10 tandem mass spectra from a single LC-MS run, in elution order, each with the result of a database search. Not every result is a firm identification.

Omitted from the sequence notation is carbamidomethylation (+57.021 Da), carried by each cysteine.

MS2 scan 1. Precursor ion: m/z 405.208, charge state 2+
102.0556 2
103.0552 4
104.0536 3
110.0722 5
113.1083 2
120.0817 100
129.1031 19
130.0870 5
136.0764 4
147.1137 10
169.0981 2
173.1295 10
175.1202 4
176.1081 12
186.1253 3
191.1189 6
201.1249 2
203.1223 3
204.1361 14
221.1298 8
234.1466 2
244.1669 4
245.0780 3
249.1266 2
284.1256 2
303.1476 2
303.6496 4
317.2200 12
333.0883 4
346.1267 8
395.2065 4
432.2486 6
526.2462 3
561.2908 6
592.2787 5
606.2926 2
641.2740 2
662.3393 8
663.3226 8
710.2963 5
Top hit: FTEDIGK (prob. 99%)
PTMs: none | Calculated mass: 808.3967 Da | Backbone bonds with an ion: 6 of 6 | Source protein: Multiple drug resistance-associated protein-like transporter 1 (MLT1, Q5A762) | Measured neutral mass: 808.401 Da | Order not fixed by the main ion series: none
Interpreted peaks: [(102.0556, "imm E"), (120.0817, "imm F"), (129.1031, "y1-H2O"), (130.0870, "y1-NH3"), (147.1137, "y1"), (186.1253, "y2-H2O"), (204.1361, "y2"), (221.1298, "a2"), (245.0780, "int(ED)"), (249.1266, "b2"), (317.2200, "y3"), (346.1267, "int(TED)"), (432.2486, "y4"), (561.2908, "y5"), (662.3393, "y6")]

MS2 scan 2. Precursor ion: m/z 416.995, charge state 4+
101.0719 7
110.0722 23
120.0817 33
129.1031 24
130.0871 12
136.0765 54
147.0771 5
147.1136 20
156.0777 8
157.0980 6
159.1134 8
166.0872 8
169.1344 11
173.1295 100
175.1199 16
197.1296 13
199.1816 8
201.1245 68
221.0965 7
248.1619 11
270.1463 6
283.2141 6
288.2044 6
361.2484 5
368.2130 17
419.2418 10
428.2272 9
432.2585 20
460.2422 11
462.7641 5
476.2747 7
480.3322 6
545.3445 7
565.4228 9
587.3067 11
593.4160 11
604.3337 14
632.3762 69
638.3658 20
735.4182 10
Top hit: LIRPIYSSPPIHGSK (prob. 90%)
PTMs: none | Calculated mass: 1663.9410 Da | Backbone bonds with an ion: 6 of 14 | Source protein: Aspartate transaminase (AAT1, A0A1D8PHC9) | Measured neutral mass: 1663.951 Da | Order not fixed by the main ion series: L1-P4, Y6-S8, P10-I11, H12-S14
Interpreted peaks: [(110.0722, "imm H"), (129.1031, "y1-H2O"), (130.0871, "y1-NH3"), (136.0765, "imm Y"), (147.1136, "y1"), (199.1816, "a2"), (288.2044, "b5-H2O^2"), (368.2130, "y7^2"), (428.2272, "y4"), (480.3322, "b4"), (565.4228, "a5"), (593.4160, "b5"), (638.3658, "y6"), (735.4182, "y7")]

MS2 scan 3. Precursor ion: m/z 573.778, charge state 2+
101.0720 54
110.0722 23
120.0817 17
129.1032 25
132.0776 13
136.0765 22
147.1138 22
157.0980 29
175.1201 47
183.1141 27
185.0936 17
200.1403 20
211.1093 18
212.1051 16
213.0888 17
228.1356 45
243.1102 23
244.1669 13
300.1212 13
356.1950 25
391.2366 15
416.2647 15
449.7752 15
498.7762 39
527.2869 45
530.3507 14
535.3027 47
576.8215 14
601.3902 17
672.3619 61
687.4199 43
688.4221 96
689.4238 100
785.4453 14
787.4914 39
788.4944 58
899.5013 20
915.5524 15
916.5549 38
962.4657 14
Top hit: SPDLDNNPFK (prob. 90%)
PTMs: none | Calculated mass: 1145.5353 Da | Backbone bonds with an ion: 4 of 9 | Source protein: Mitochondrial 37S ribosomal protein MRPS12 (CAALFM_C106070WA, Q5AA46) | Measured neutral mass: 1145.541 Da | Order not fixed by the main ion series: S1-P2, L4-N7, P8-F9
Interpreted peaks: [(120.0817, "imm F"), (129.1032, "y1-H2O"), (147.1138, "y1"), (157.0980, "a2"), (185.0936, "b2"), (300.1212, "b3"), (391.2366, "y3"), (962.4657, "y8")]

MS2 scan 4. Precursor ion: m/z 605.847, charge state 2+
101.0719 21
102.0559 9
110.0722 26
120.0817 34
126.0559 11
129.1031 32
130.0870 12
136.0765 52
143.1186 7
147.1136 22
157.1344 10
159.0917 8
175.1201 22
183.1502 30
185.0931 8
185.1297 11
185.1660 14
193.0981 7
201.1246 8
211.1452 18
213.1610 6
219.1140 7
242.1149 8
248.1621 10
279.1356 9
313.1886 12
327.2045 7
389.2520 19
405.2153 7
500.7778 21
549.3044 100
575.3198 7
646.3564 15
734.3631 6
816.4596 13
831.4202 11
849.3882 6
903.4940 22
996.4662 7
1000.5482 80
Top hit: IPPSGIAADLTR (prob. 99%)
PTMs: none | Calculated mass: 1209.6717 Da | Backbone bonds with an ion: 8 of 11 | Source protein: Myosin 2 (MYO2, Q5AKW2) | Measured neutral mass: 1209.679 Da | Order not fixed by the main ion series: G5-I6, A8-D9, L10-T11
Interpreted peaks: [(157.1344, "int(IA-CO)"), (175.1201, "y1"), (183.1502, "a2"), (185.0931, "int(PS)"), (185.1297, "int(IA)"), (211.1452, "b2"), (242.1149, "int(PSG)"), (313.1886, "int(GIAA)"), (389.2520, "y3"), (500.7778, "y10^2"), (549.3044, "y11^2"), (575.3198, "y5"), (646.3564, "y6"), (816.4596, "y8"), (903.4940, "y9"), (1000.5482, "y10")]

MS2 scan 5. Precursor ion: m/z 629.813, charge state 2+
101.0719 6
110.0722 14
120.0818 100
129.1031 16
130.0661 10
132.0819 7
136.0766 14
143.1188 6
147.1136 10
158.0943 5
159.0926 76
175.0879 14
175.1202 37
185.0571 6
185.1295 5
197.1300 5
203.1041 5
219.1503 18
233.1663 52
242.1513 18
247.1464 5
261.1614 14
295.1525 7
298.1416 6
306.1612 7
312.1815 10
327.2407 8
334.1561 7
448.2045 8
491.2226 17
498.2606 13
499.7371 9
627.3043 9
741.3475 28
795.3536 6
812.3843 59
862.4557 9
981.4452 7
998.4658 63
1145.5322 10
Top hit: IFWANEWHR (prob. 99%)
PTMs: none | Calculated mass: 1257.6043 Da | Backbone bonds with an ion: 8 of 8 | Source protein: Large ribosomal subunit protein mL67 (MHR1, Q5A2A2) | Measured neutral mass: 1257.611 Da | Order not fixed by the main ion series: none
Interpreted peaks: [(110.0722, "imm H"), (120.0818, "imm F"), (158.0943, "y1-NH3"), (159.0926, "imm W"), (175.1202, "y1"), (233.1663, "a2"), (261.1614, "b2"), (295.1525, "y2-NH3"), (306.1612, "int(FW-CO)"), (312.1815, "y2"), (334.1561, "int(FW)"), (491.2226, "y7-NH3^2"), (498.2606, "y3"), (499.7371, "y7^2"), (627.3043, "y4"), (741.3475, "y5"), (795.3536, "y6-NH3"), (812.3843, "y6"), (981.4452, "y7-NH3"), (998.4658, "y7"), (1145.5322, "y8")]

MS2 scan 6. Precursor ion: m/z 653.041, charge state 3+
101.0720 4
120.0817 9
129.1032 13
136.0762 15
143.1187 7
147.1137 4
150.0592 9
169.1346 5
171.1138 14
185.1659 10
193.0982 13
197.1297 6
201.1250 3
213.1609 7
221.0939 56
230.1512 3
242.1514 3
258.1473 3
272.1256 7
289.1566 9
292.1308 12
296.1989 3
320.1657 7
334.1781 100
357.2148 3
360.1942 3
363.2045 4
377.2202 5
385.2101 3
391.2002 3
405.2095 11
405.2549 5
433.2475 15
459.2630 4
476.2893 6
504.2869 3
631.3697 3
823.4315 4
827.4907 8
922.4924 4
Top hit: TKPVVFTTQQPVIEELK (prob. 90%)
PTMs: none | Calculated mass: 1956.0932 Da | Backbone bonds with an ion: 4 of 16 | Source protein: Mitochondrial 54S ribosomal protein MRPL1 (CAALFM_C500030WA, A0A1D8PMT8) | Measured neutral mass: 1956.101 Da | Order not fixed by the main ion series: T1-K2, P3-Q10, P11-V12, I13-L16
Interpreted peaks: [(101.0720, "imm Q"), (120.0817, "imm F"), (129.1032, "y1-H2O"), (147.1137, "y1"), (230.1512, "b2"), (357.2148, "y6-NH3^2"), (631.3697, "y5"), (827.4907, "y7")]

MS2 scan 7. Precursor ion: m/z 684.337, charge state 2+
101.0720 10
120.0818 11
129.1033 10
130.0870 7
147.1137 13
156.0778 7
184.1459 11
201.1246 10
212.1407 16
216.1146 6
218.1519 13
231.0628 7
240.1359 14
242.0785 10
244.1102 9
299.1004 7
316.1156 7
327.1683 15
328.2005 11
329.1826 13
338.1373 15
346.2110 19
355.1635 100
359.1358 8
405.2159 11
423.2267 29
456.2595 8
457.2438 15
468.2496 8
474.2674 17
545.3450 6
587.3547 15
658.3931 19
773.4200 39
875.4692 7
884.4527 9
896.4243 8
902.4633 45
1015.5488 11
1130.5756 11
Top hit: GWDISLTNNYGK (prob. 75%)
Measured neutral mass: 1366.659 Da
Interpreted peaks: [(129.1033, "y1-H2O"), (130.0870, "y1-NH3"), (147.1137, "y1"), (216.1146, "a2"), (244.1102, "b2"), (359.1358, "b3"), (405.2159, "y7^2")]

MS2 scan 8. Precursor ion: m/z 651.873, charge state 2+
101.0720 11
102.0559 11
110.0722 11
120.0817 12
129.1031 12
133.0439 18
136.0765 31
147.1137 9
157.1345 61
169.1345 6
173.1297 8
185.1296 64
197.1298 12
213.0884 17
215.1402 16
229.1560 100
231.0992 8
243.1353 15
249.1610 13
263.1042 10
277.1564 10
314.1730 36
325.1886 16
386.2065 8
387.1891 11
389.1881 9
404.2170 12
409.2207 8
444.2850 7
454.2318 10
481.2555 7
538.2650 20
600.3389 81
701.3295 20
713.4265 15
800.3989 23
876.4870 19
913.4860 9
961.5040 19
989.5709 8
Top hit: ALEIYIPVQEK (prob. 99%)
PTMs: none | Calculated mass: 1301.7231 Da | Backbone bonds with an ion: 7 of 10 | Source protein: C-22 sterol desaturase ERG5 (ERG5, G1UB11) | Measured neutral mass: 1301.731 Da | Order not fixed by the main ion series: A1-L2, P7-V8, Q9-E10
Interpreted peaks: [(101.0720, "imm Q"), (102.0559, "imm E"), (129.1031, "y1-H2O"), (136.0765, "imm Y"), (147.1137, "y1"), (157.1345, "a2"), (169.1345, "int(PV-CO)"), (185.1296, "b2"), (197.1298, "int(PV)"), (215.1402, "int(LE-CO)"), (243.1353, "int(LE)"), (249.1610, "int(IY-CO)"), (277.1564, "int(IY)"), (314.1730, "b3"), (325.1886, "int(PVQ)"), (386.2065, "y3-H2O"), (387.1891, "y3-NH3"), (404.2170, "y3"), (454.2318, "int(PVQE)"), (600.3389, "y5"), (713.4265, "y6"), (876.4870, "y7"), (989.5709, "y8")]

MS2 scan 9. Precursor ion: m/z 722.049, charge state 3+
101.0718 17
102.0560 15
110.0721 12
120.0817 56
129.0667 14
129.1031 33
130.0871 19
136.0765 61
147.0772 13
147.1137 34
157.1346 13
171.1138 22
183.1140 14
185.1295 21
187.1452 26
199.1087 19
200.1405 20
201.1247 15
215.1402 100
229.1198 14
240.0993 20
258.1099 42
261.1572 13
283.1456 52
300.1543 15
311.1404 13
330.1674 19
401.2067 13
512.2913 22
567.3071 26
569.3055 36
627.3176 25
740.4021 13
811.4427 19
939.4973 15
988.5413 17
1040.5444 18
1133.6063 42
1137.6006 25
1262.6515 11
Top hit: SSTLTDIALEPEYHSIFIK (prob. 60%)
Measured neutral mass: 2163.125 Da
Interpreted peaks: [(102.0560, "imm E"), (110.0721, "imm H"), (120.0817, "imm F"), (129.1031, "y1-H2O"), (130.0871, "y1-NH3"), (136.0765, "imm Y"), (147.0772, "a2"), (147.1137, "y1"), (258.1099, "b3-H2O"), (300.1543, "int(DIA)"), (330.1674, "int(LTD)"), (567.3071, "y9^2"), (1133.6063, "y9"), (1262.6515, "y10")]

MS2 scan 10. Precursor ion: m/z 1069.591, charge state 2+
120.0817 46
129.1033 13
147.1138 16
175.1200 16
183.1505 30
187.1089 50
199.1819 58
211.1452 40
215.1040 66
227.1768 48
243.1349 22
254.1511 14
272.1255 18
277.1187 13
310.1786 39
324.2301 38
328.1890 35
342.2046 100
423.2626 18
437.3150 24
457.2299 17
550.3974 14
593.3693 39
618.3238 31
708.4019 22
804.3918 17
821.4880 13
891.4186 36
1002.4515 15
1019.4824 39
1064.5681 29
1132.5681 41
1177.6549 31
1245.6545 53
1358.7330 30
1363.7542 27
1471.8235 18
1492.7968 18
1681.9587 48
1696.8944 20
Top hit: DVLEPILILLQSADSEVQR (prob. 99%)
PTMs: none | Calculated mass: 2137.1630 Da | Backbone bonds with an ion: 12 of 18 | Source protein: Vacuolar protein 8 (VAC8, Q59MN0) | Measured neutral mass: 2137.167 Da | Order not fixed by the main ion series: D1-V2, P5-I6, A13-D14, S15-Q18
Interpreted peaks: [(175.1200, "y1"), (183.1505, "int(PI-CO)"), (187.1089, "a2"), (199.1819, "int(IL-CO)"), (211.1452, "int(PI)"), (215.1040, "b2"), (227.1768, "int(IL)"), (243.1349, "int(LE)"), (310.1786, "b3-H2O"), (324.2301, "int(PIL)"), (328.1890, "b3"), (342.2046, "int(VLE)"), (437.3150, "int(PILI)"), (457.2299, "b4"), (550.3974, "int(PILIL)"), (618.3238, "y5"), (804.3918, "y7"), (891.4186, "y8"), (1002.4515, "y9-NH3"), (1019.4824, "y9"), (1132.5681, "y10"), (1245.6545, "y11"), (1358.7330, "y12"), (1471.8235, "y13"), (1681.9587, "y15")]

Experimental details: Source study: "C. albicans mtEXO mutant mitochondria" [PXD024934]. Taxonomy: Candida albicans. Recorded for this sample: material: isolated mitochondria; extract: FASP trypsin digest. Protease used: trypsin. Instrument: LTQ Orbitrap Elite (fragmentation by HCD).